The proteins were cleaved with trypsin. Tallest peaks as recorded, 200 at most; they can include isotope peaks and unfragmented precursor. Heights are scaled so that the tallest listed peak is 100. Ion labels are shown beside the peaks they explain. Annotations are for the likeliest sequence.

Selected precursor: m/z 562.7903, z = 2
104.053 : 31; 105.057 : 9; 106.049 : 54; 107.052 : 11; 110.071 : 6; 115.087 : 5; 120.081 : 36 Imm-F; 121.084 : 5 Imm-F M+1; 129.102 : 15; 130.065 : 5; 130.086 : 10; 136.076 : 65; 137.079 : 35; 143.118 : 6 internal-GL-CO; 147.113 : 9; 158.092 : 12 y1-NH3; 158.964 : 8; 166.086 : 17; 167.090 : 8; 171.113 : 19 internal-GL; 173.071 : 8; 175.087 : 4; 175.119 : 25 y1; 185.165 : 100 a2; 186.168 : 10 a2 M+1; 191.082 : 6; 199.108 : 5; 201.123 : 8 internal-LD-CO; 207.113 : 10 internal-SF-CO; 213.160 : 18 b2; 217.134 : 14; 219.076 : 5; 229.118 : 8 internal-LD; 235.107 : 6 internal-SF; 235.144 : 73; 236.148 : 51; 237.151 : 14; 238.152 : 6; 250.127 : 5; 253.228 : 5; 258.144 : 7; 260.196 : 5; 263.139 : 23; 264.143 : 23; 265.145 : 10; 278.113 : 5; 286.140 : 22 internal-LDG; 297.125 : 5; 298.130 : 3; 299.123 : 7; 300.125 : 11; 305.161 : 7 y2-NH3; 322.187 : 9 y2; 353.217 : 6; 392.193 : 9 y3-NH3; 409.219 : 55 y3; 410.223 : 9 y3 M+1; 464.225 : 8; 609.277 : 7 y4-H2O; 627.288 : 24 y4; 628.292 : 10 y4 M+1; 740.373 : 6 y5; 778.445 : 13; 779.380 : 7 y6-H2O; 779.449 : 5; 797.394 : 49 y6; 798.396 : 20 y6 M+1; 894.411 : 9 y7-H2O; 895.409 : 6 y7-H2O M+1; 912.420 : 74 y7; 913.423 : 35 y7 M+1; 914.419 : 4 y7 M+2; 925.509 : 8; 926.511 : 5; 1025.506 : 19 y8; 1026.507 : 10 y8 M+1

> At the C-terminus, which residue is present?
Residue: arginine (R).

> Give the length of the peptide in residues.
It contains 9 residues.

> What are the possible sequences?
VLDGLW(+31.99)SFR
Confidence: high
Runners-up: n/a

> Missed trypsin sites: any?
None.

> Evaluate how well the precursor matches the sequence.
The computed m/z is 562.7904; the error is therefore -0.1 ppm.

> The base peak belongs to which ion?
What appears at m/z 185.165 is a2, namely the first 2 residues (VL), charge 1+, minus CO.

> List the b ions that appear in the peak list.
b2.